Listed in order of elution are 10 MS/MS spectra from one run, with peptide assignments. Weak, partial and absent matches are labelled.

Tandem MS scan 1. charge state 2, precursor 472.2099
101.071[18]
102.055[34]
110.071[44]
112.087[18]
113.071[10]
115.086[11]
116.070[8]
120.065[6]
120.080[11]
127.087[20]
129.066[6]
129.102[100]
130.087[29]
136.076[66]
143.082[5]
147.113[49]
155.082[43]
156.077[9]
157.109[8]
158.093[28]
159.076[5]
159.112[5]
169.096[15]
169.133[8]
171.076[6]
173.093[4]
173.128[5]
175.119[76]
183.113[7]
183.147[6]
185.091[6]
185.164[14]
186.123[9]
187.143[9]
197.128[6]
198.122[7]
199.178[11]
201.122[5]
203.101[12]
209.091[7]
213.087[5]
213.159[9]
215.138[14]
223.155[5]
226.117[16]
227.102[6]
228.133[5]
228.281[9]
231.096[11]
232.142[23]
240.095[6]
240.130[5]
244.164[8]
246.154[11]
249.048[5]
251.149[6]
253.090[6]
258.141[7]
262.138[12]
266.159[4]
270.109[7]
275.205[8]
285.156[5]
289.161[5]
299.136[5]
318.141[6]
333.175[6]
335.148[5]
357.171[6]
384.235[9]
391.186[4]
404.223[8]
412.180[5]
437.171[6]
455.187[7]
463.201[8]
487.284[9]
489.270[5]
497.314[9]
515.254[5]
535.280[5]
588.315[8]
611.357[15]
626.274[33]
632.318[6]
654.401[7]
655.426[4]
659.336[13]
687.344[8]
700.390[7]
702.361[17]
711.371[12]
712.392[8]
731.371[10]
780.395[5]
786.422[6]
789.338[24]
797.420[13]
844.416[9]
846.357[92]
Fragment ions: 846.357: y6 | 175.119: y1 | 136.076: imm. Y | 155.082: b2 | 626.274: y4 | 158.093: y1-NH3 | 789.338: y5 | 127.087: a2 | 112.087: imm. R-NH3 | 101.071: imm. Q | 463.201: y3 | 157.109: y1-H2O | 318.141: b3 | 335.148: y2
Possible identities: {"PGYYQC(cam)R": 0.99}
Formula: C41H58N12O12S; Mass error: +3.7 ppm; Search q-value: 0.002; Observed mass: 942.405 Da

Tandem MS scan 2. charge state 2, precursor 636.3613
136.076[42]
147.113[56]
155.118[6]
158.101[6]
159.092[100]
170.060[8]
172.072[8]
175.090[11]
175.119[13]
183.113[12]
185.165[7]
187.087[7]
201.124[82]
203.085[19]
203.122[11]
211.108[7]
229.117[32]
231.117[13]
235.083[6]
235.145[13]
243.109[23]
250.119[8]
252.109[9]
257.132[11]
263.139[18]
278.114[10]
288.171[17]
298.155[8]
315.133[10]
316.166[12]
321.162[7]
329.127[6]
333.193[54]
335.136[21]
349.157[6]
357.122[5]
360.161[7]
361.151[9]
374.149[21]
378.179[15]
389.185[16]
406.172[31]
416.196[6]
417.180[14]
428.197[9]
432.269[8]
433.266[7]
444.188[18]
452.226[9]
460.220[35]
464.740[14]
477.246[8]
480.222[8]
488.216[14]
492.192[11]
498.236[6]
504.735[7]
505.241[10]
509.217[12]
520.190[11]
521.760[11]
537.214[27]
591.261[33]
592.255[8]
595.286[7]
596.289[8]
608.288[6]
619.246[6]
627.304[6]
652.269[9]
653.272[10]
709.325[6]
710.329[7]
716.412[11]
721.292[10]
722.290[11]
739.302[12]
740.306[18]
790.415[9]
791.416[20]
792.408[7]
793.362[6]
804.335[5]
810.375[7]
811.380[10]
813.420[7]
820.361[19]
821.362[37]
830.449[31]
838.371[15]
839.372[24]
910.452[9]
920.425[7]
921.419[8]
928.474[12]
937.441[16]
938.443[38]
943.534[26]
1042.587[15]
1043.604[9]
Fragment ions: 201.124: a2 | 229.117: b2 | 830.449: y7 | 943.534: y8 | 1042.587: y9 | 175.119: y1 | 716.412: y6 | 211.108: b2-H2O | 813.420: y7-NH3
Possible identities: {"EVVLNNNTVIR with an M+1 precursor": 0.80}
Observed mass: 1270.708 Da (M+1 peak)

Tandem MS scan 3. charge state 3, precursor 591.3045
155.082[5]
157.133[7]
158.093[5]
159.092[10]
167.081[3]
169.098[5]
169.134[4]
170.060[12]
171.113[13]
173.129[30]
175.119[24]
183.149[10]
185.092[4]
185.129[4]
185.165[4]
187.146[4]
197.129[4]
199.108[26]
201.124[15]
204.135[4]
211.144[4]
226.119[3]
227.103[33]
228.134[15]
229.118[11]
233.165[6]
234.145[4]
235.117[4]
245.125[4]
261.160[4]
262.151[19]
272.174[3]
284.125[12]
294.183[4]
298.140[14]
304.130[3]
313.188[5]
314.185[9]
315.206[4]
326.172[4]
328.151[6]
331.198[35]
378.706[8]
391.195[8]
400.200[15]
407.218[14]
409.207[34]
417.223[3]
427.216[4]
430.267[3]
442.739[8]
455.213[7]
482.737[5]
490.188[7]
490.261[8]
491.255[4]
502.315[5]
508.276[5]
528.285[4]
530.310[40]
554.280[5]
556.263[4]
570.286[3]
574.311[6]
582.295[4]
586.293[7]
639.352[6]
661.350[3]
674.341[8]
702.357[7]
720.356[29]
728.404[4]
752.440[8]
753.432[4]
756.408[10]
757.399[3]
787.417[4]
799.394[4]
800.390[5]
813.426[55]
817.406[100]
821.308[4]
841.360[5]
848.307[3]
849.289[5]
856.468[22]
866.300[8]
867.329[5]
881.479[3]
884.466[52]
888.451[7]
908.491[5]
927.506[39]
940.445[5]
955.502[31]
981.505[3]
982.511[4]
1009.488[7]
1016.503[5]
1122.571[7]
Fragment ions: 817.406: y7 | 813.426: b7 | 884.466: b8 | 530.310: b4 | 927.506: a9 | 409.207: y7^2 | 227.103: internal PE | 955.502: b9 | 173.129: internal TV-CO | 720.356: y6 | 199.108: internal PE-CO | 175.119: y1 | 856.468: a8 | 262.151: y2 | 201.124: internal TV | 400.200: b3-NH3 | 407.218: b7^2 | 298.140: internal APE | 284.125: internal PEG | 229.118: internal VE | 756.408: b6 | 183.149: internal LP-CO | 314.185: b5^2 | 442.739: b8^2 | 391.195: y3 | 490.261: y4 | 378.706: b6^2 | 888.451: y8 | 157.133: internal AL-CO | 328.151: internal PET | 502.315: a4 | 1016.503: y10 | 158.093: y1-NH3 | 169.098: internal AP | 556.263: internal PETVE | 799.394: b15^2 | 185.129: internal AL | 245.125: y2-NH3 | 211.144: internal LP | 582.295: b11-H2O^2 | 417.223: b3
Possible identities: {"(+26)-RYALPEGAAPETVESR": 0.80}
Observed mass: 1770.892 Da

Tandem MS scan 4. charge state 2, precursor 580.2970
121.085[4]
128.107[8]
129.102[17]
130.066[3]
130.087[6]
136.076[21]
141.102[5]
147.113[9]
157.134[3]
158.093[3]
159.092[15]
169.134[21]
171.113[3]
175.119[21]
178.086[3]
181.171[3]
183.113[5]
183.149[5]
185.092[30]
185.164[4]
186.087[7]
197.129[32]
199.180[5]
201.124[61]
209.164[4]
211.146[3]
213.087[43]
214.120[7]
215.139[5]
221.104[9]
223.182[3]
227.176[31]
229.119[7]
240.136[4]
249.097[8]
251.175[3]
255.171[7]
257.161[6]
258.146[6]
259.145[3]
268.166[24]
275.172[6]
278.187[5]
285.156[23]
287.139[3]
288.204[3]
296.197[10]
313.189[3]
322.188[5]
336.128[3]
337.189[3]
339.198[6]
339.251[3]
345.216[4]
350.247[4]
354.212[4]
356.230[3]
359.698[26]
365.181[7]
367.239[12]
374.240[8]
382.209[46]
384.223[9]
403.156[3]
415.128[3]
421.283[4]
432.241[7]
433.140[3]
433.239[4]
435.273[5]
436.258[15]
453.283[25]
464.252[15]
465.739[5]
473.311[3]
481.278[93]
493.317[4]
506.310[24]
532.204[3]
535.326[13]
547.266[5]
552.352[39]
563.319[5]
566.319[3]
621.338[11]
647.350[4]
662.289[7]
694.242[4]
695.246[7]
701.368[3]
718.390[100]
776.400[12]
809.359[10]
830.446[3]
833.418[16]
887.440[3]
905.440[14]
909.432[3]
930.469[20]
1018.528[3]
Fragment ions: 718.390: y6 | 201.124: a2 | 359.698: y6^2 | 506.310: y4 | 175.119: y1 | 930.469: y8 | 833.418: y7 | 621.338: y5 | 229.119: b2 | 435.273: y3 | 465.739: y8^2 | 158.093: y1-NH3 | 701.368: y6-NH3 | 288.204: y2
Possible identities: {"DLPDPDAFIR with an M+1 precursor": 0.99}
Formula: C52H79N13O17; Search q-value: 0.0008; Observed mass: 1158.579 Da (M+1 peak)

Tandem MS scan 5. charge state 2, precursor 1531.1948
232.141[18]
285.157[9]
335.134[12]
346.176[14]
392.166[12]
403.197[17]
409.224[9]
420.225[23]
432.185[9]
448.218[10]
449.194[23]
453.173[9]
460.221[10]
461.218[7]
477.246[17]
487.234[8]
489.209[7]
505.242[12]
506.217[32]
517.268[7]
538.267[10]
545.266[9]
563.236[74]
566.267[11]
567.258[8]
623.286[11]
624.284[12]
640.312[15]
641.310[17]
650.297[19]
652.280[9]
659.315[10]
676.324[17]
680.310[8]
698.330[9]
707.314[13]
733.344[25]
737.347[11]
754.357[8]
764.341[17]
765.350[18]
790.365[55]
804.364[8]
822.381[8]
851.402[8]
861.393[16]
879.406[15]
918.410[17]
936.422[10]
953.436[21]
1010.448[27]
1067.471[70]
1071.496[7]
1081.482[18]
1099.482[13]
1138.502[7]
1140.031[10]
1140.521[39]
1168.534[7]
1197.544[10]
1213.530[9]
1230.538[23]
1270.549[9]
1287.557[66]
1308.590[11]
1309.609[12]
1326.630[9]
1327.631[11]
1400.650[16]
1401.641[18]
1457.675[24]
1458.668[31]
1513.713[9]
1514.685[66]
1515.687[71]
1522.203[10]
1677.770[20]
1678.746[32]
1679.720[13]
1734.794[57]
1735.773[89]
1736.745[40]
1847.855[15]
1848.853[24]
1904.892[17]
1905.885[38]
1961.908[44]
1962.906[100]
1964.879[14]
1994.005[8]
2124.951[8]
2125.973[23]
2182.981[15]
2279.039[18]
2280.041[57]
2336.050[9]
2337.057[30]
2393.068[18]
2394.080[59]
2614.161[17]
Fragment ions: 1962.906: y22 13C | 563.236: y6 | 1515.687: y17 13C | 1067.471: y12 | 1287.557: y14 | 1514.685: y17 | 2394.080: y27 13C | 1734.794: y19 | 2280.041: y25 13C | 790.365: y9 | 1961.908: y22 | 1905.885: y21 13C | 506.217: y5 | 1458.668: y16 13C | 2337.057: y26 13C | 1010.448: y11 | 733.344: y8 | 1457.675: y16 | 1848.853: y20 13C | 1230.538: y13 | 420.225: a5 | 449.194: y4 | 953.436: y10 | 1677.770: y18 | 650.297: b7-H2O | 2279.039: y25 | 232.141: y2 | 1401.641: y15 13C | 1081.482: b12-H2O | 2393.068: y27 | 765.350: b9-H2O 13C | 1904.892: y21 | 764.341: b9-H2O | 918.410: b11-H2O | 676.324: y7 | 477.246: a6 | 1400.650: y15 | 861.393: b10-H2O | 1847.855: y20 | 879.406: b10 | 1099.482: b12 | 707.314: b8-H2O | 505.242: b6 | 335.134: b4 | 392.166: y3 | 1308.590: b15-H2O | 1327.631: b15 13C | 936.422: b11 | 448.218: b5 | 1140.031: y25^2 | 1522.203: prec-NH3^2 | 1326.630: b15 | 2336.050: y26 | 1213.530: b14 | 1270.549: y14-NH3 | 285.157: internal GGLG | 851.402: a10 | 2124.951: y23 | 487.234: b6-H2O | 1168.534: y26^2 | 1138.502: b13-H2O | 1071.496: a12
Possible identities: {"GYGGLGYGGPGYGGLGYGGLGYGGYGGLGGGC(cam)GR with an M+1 precursor": 0.99}
Formula: C136H190N38O42S; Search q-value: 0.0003; Observed mass: 3060.375 Da (M+1 peak)

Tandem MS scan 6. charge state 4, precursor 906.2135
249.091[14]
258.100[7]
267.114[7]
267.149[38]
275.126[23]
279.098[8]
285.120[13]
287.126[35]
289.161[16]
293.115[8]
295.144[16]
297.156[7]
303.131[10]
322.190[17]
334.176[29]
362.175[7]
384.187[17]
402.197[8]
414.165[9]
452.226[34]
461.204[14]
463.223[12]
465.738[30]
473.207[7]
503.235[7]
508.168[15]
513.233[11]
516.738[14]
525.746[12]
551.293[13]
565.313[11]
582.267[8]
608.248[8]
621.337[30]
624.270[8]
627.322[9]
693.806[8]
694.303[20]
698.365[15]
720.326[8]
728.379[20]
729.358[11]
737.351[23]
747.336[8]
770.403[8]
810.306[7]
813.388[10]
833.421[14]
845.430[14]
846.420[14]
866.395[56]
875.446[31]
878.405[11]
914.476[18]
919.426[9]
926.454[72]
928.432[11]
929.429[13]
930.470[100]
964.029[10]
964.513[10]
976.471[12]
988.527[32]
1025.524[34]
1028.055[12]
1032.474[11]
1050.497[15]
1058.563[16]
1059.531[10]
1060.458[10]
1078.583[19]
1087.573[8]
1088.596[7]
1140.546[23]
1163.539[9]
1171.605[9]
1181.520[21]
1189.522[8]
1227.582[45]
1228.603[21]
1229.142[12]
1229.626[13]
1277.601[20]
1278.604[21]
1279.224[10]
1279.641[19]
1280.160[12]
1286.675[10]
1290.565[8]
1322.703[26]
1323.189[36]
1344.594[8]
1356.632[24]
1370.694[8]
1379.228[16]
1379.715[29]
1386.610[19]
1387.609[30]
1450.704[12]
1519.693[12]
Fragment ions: 930.470: y8 | 465.738: y8^2 | 621.337: y5 | 334.176: b3 | 1322.703: y23^2 | 1279.641: b13 | 1078.583: y19^2 | 914.476: y16^2 | 322.190: y2 | 1058.563: y9 | 1379.228: y24^2 | 833.421: y7 | 285.120: internal STN-H2O | 463.223: b4 | 1028.055: y18^2 | 303.131: internal STN | 1286.675: y11 | 964.029: y17^2 | 1171.605: y20^2 | 747.336: b8-H2O | 1370.694: y24-NH3^2
Possible identities: {"SFVESGGTVLSTNWTQVAQDKVEVKPPDGLEFR with an M+1 precursor": 0.60, "SFVESGGTVLSTN(deam)WTQVAQDKVEVKPPDGLEFR": 0.25}
Observed mass: 3620.825 Da (M+1 peak)

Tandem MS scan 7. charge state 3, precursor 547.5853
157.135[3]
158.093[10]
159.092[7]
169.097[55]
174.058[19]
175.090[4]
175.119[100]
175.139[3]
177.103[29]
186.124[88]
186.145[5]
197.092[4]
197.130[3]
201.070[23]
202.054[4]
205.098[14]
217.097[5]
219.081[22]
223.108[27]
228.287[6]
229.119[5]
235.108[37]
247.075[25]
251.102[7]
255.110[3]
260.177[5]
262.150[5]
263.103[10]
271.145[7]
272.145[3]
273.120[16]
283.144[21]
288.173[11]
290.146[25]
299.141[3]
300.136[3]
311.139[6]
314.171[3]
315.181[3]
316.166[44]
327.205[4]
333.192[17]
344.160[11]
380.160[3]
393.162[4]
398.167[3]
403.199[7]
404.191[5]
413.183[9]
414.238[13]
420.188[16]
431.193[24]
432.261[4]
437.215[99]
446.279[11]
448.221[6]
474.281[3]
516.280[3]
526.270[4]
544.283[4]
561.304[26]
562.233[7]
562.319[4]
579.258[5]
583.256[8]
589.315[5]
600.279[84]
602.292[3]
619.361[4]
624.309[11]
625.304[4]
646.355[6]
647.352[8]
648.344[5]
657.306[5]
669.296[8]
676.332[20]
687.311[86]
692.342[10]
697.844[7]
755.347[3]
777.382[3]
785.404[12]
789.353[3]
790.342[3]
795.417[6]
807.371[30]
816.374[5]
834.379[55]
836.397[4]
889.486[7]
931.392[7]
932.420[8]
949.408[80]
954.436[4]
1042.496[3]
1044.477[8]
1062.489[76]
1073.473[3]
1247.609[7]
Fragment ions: 175.119: y1 | 437.215: y3 | 687.311: y5 | 600.279: y4 | 949.408: y7 | 1062.489: y8 | 834.379: y6 | 235.108: internal FS | 807.371: b6 | 223.108: internal SY-CO | 561.304: internal DFK(cam)I | 290.146: y2 | 247.075: b2 | 219.081: a2 | 283.144: internal YF-CO | 333.192: internal FK(cam) | 420.188: y3-NH3 | 273.120: y2-NH3 | 414.238: internal K(cam)ID | 344.160: y5^2 | 624.309: y9^2 | 446.279: internal FK(cam)I | 692.342: b5 | 158.093: y1-NH3 | 263.103: internal DF | 1044.477: y8-H2O | 669.296: y5-H2O | 583.256: y4-NH3 | 697.844: y10^2 | 1247.609: y9 | 562.233: b4-NH3 | 931.392: y7-H2O | 251.102: internal SY | 311.139: internal YF | 448.221: internal DFK(cam) | 229.119: internal ID | 217.097: internal FS-H2O | 579.258: b4 | 404.191: b6^2 | 816.374: y6-H2O | 954.436: b7 | 789.353: b6-H2O | 790.342: b6-NH3
Possible identities: {"MDFK(cam)IDFSYFDR": 0.90}
Formula: C76H105N17O22S; Mass error: -0.0 ppm; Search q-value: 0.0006; Observed mass: 1639.734 Da

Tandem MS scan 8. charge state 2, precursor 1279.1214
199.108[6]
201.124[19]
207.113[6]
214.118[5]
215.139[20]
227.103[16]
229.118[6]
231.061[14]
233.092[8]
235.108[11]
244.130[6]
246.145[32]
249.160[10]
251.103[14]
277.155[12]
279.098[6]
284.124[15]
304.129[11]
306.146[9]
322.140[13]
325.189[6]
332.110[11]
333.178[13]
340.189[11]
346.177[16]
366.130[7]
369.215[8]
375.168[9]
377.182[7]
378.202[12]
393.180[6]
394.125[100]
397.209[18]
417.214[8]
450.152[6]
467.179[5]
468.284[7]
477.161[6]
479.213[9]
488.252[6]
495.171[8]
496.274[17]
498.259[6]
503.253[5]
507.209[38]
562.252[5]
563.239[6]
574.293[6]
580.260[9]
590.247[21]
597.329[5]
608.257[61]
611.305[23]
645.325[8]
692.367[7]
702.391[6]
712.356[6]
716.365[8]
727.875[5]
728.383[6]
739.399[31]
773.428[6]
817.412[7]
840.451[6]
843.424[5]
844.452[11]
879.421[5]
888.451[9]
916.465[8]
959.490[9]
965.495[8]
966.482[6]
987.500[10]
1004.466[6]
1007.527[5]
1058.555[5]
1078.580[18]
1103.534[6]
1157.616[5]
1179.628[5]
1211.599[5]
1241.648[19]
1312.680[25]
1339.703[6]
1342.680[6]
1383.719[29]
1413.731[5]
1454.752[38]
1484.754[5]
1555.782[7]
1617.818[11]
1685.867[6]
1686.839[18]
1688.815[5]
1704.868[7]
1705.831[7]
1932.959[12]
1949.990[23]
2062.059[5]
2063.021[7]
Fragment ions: 394.125: b3 | 608.257: b5 | 507.209: b4 | 246.145: y2 | 1949.990: y18 | 611.305: internal PEGLVD | 590.247: b5-H2O | 397.209: internal PEGL | 496.274: internal PEGLV | 284.124: internal PEG | 231.061: b2 | 333.178: y3 | 322.140: internal AYS | 1932.959: y18-NH3 | 378.202: internal YLT | 304.129: internal AYS-H2O | 340.189: internal PEL | 580.260: a5 | 306.146: internal YAA | 479.213: y4-NH3 | 645.325: internal PELYAA | 366.130: a3 | 468.284: internal KPEL | 377.182: internal YAAA | 1004.466: b9 | 1103.534: b10 | 229.118: y2-NH3 | 393.180: internal AAYS | 1339.703: y12 | 214.118: internal AAA | 1211.599: y11 | 503.253: internal PELY | 843.424: b15^2
Possible identities: {"DDYLTPEGLVDKPELYAAAYSLN": 0.99}
Formula: C116H173N25O40; Mass error: +0.4 ppm; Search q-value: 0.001; Observed mass: 2556.228 Da

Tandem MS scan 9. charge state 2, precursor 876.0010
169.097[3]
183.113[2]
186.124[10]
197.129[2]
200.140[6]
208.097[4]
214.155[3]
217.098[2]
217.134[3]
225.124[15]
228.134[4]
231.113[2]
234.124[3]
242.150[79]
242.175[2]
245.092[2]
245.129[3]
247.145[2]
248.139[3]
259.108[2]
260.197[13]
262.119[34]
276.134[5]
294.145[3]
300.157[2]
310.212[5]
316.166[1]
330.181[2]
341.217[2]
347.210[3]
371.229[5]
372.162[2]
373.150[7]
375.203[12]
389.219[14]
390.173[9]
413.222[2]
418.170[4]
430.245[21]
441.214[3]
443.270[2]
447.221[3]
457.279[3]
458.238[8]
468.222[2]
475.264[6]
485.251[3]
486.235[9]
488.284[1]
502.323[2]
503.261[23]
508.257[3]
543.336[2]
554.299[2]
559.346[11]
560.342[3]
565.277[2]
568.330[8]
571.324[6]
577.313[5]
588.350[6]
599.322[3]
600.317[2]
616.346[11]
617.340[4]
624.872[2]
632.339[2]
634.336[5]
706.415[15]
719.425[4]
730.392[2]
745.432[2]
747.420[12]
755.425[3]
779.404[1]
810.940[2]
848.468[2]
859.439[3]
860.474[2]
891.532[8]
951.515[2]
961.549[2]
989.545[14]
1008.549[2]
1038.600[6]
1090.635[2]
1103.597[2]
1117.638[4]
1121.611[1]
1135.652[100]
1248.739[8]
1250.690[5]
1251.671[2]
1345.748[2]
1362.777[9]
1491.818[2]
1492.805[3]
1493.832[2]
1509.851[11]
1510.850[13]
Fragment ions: 1135.652: y9 | 242.150: b2 | 262.119: internal FN | 503.261: b4 | 430.245: internal PFK(cam) | 706.415: y6 | 225.124: b2-NH3 | 389.219: b3 | 260.197: y2 | 1510.850: y12 13C | 747.420: internal PFK(cam)FGI | 375.203: internal FNI | 559.346: y5 | 1509.851: y12 | 616.346: b5 | 486.235: b4-NH3 | 568.330: y9^2 | 1248.739: y10 | 891.532: y7 | 588.350: a5 | 1038.600: y8 | 200.140: internal NI-CO | 475.264: a4 | 577.313: internal PFK(cam)F | 276.134: internal QF | 634.336: internal PFK(cam)FG | 371.229: y3-H2O | 228.134: internal NI | 1117.638: y9-H2O | 234.124: internal FN-CO | 599.322: b5-NH3 | 214.155: a2 | 447.221: internal FGIE | 755.425: y12^2 | 248.139: internal QF-CO | 217.134: internal PF-CO | 245.129: internal PF | 485.251: b4-H2O | 502.323: y4 | 860.474: b7 | 810.940: y13-NH3^2 | 624.872: y10^2 | 300.157: internal GIE
Possible identities: {"LQFNIPFK(cam)FGIEIK": 0.90}
Formula: C86H131N19O20; Mass error: +3.2 ppm; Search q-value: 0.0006; Observed mass: 1749.987 Da

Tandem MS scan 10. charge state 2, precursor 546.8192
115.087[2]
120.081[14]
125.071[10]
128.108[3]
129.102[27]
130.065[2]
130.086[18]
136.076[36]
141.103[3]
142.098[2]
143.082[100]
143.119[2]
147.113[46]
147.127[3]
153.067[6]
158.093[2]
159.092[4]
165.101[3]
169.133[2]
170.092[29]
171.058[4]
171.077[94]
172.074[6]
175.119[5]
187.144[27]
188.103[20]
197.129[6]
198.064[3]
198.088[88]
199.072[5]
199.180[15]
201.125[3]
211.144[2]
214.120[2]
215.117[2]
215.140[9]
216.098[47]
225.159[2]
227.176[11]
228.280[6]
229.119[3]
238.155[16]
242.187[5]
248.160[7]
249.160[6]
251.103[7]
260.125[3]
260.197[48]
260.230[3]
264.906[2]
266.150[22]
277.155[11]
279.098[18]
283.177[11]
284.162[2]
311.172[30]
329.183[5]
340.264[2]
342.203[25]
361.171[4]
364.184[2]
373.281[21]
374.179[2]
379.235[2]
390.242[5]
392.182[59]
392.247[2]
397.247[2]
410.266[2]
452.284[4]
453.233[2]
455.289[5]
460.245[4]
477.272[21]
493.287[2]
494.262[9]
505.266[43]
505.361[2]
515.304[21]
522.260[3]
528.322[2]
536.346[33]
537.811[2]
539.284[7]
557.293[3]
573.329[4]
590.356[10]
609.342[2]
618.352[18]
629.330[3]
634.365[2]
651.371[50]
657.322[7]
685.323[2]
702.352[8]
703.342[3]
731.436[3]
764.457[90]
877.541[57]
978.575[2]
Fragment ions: 764.457: y6 | 198.088: b2-H2O | 392.182: internal LDY | 877.541: y7 | 651.371: y5 | 260.197: y2 | 216.098: b2 | 147.113: y1 | 505.266: internal LLDY | 136.076: imm. Y | 536.346: y4 | 311.172: b3-H2O | 187.144: internal TL-CO | 129.102: y1-H2O | 342.203: internal LLD | 373.281: y3 | 188.103: a2 | 279.098: internal DY | 130.086: y1-NH3 | 199.180: internal LL-CO | 227.176: internal LL | 277.155: internal YL | 215.140: internal TL | 702.352: b6-H2O | 539.284: b5-H2O | 251.103: internal DY-CO | 249.160: internal YL-CO | 197.129: internal TL-H2O | 390.242: internal YLL | 242.187: y2-H2O | 329.183: b3 | 229.119: internal LD | 557.293: b5 | 201.125: internal LD-CO | 537.811: prec-H2O^2
Possible identities: {"(cam)-GTLLDYLLK": 0.70}
Observed mass: 1091.624 Da

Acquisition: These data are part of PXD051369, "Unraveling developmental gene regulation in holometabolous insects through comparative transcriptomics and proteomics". Sample organism: Bombyx mori. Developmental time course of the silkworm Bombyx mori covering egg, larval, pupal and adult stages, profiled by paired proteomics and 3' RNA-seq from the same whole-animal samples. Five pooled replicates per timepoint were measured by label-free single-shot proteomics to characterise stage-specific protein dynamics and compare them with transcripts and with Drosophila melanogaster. The sample: material: whole animal; time: egg, freshly laid (white); stage: egg. Protease used: trypsin. Spectra were recorded on Orbitrap Exploris 480 using HCD fragmentation.